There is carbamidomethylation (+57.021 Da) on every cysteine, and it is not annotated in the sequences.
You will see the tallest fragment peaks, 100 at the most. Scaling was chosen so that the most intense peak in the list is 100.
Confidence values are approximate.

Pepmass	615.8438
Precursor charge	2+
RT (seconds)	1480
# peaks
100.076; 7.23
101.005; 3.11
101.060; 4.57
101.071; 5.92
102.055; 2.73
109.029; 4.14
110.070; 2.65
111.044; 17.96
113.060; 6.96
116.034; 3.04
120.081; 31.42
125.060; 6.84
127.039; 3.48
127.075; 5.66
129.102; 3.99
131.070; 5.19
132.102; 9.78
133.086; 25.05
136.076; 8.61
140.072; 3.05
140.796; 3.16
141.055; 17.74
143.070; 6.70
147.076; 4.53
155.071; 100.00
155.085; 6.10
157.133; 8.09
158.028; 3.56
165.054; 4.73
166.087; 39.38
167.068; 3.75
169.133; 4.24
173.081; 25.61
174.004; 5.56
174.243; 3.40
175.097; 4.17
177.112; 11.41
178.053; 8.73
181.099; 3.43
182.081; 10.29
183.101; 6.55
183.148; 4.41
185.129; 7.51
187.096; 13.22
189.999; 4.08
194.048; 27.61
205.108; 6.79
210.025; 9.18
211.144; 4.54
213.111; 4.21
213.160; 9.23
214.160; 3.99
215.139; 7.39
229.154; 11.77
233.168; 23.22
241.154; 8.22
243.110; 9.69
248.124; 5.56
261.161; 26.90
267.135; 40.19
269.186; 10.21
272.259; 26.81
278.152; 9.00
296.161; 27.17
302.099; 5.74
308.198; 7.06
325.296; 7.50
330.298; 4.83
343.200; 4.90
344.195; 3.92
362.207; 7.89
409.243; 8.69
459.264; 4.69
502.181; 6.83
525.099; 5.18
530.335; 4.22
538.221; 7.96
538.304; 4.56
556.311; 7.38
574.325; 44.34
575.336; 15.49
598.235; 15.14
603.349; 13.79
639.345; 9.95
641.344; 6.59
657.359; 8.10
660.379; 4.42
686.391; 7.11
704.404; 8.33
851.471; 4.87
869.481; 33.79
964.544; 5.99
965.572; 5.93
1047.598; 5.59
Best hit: FLTPPTPPITF
P(correct): 0.99
Chemical formula: C62H91N11O15; Backbone bonds with an ion: 8 of 10; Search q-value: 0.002; Protein: Cilia- and flagella-associated protein 276 (CFAP276, Q5T5A4); Position in protein: 114-124; Taxon: Homo sapiens; Specificity: one end was not made by the enzyme; Residues the ladder does not order: F1-L2
Ions assigned:
m/z 120.081: imm(F)
m/z 166.087: y1
m/z 233.168: a2
m/z 261.161: b2
m/z 267.135: y2
m/z 278.152: internal-TPP-H2O
m/z 296.161: internal-TPP
m/z 308.198: internal-PPI
m/z 344.195: b3-H2O
m/z 362.207: b3
m/z 409.243: internal-LTPP
m/z 459.264: b4
m/z 538.304: b5-H2O
m/z 556.311: b5
m/z 574.325: y5
m/z 603.349: internal-PPTPPI
m/z 639.345: b6-H2O
m/z 657.359: b6
m/z 851.471: b8
m/z 869.481: y8
m/z 964.544: b9
m/z 1047.598: b10-H2O

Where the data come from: Derived from Homo sapiens. The sample: material: sperm; extract: acid-extracted protamines, gel bands of protamine 1 and 2. Digestion protease: chymotrypsin. MS used: Orbitrap Fusion Lumos.